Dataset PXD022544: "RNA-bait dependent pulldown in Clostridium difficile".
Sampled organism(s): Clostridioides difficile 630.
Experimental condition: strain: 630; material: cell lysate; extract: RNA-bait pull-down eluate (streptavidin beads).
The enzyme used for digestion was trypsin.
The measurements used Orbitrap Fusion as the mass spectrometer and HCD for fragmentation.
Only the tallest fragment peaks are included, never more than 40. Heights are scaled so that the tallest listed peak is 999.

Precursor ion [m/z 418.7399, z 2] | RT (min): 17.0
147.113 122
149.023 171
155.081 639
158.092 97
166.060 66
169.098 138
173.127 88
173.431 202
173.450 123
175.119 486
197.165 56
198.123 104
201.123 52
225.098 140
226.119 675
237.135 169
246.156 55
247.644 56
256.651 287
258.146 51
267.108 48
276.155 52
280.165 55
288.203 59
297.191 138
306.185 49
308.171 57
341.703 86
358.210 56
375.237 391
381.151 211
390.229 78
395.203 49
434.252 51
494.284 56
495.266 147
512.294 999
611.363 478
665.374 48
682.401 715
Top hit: GPAVHSLR
Posterior probability: 0.99
Alternatives: -
Formula: C36H61N13O10
Calculated monoisotopic mass: 835.4664 Da
Precursor mass error: -1.4 ppm
Source protein: tRNA uridine 5-carboxymethylaminomethyl modification enzyme MnmG (mnmG, Q181S8)
Stretches of unproven order: none
Peak identities: y1 +R 175.12; y2 +L 288.20; y3 +S 375.24; y4 +H 512.29; y4²⁺ 256.65; y5 +V 611.36; y5²⁺ 306.19; y6 +A 682.40; y6²⁺ 341.70; y7²⁺ +P 390.23; b2 +GP 155.08; b3 +A 226.12; y1-NH3 158.09; y3-NH3 358.21; y4-H2O 494.28; y4-NH3 495.27; y4-H2O²⁺ 247.64; y6-NH3 665.37; a3 198.12; internal PA 169.10; internal SL-CO 173.13; internal SL 201.12; internal HS 225.10; internal VH 237.14; internal AVH 308.17; internal AVHS 395.20